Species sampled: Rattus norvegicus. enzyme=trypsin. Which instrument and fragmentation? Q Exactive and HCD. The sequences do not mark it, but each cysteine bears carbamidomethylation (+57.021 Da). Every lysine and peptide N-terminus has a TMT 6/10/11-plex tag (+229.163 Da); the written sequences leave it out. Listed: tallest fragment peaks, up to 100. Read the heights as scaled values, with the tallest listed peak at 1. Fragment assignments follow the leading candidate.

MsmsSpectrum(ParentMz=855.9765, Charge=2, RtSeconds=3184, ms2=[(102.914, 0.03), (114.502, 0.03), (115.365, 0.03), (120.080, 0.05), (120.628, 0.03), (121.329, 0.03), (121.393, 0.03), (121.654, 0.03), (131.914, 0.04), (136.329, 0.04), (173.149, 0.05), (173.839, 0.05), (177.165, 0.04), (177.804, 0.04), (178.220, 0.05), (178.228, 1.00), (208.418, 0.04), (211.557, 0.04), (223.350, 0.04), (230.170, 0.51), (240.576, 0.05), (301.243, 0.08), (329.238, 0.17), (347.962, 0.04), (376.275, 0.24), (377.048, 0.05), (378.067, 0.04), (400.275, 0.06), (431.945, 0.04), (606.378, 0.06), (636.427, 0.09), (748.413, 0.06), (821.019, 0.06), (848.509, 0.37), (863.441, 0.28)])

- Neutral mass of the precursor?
  Taking the proton mass 1.00728 off the m/z and then multiplying by 2 gives 1709.938 Da.

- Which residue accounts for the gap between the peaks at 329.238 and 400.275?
  The residue matching the gap of 71.037 is alanine (A), residue mass 71.037.

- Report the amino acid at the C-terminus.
  Lysine, i.e. K.

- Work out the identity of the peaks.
  376.28 y1+; 636.43 y3+; 848.51 y5+; 329.24 b1+; 400.28 b2+; 748.41 b5+; 863.44 b6+; 301.24 a1+; 120.08 immonium F; 230.17 whole tag

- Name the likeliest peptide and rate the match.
  VASFNDPDFLK 99%

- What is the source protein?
  Dynein, axonemal, heavy chain 10 (Dnah10, A0A8I6A269), residues 3578 to 3588 (other genes whose proteins hold it: 1).